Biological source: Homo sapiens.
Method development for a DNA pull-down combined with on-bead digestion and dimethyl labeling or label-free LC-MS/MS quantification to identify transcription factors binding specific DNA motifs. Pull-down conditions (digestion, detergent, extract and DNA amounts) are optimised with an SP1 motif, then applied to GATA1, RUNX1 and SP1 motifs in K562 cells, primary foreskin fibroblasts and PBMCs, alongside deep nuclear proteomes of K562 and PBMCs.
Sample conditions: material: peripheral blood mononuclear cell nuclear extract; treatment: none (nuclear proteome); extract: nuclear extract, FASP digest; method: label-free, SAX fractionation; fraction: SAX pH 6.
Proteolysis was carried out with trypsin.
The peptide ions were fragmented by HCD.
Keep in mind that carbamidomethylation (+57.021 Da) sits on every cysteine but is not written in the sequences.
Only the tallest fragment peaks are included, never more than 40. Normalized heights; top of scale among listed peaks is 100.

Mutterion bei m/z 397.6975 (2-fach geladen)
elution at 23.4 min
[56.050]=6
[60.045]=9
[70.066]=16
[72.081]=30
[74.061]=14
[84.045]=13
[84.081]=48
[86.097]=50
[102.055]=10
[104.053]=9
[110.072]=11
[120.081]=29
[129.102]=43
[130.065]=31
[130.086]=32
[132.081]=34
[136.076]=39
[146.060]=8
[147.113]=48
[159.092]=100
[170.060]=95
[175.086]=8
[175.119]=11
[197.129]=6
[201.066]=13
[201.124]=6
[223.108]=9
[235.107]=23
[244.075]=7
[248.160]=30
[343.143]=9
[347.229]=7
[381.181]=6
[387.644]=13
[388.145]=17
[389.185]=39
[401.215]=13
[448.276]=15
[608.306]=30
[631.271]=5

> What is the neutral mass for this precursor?
Result 793.380 Da; calc: (m/z − 1.00728) × 2.

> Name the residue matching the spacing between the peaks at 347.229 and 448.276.
The distance between the peaks is 101.047, which fits the residue mass of threonine (T), 101.048.

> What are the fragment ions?
72.081 V immonium, 74.061 T immonium, 84.081 K-NH3 immonium, 129.102 y1-H2O, 130.086 y1-NH3, 147.113 y1, 159.092 W immonium, 248.160 y2, 347.229 y3, 389.185 prec-NH3++, 448.276 y4, 608.306 y5

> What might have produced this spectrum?
WCTVTK
Confidence: confident, 99%
Next best: none found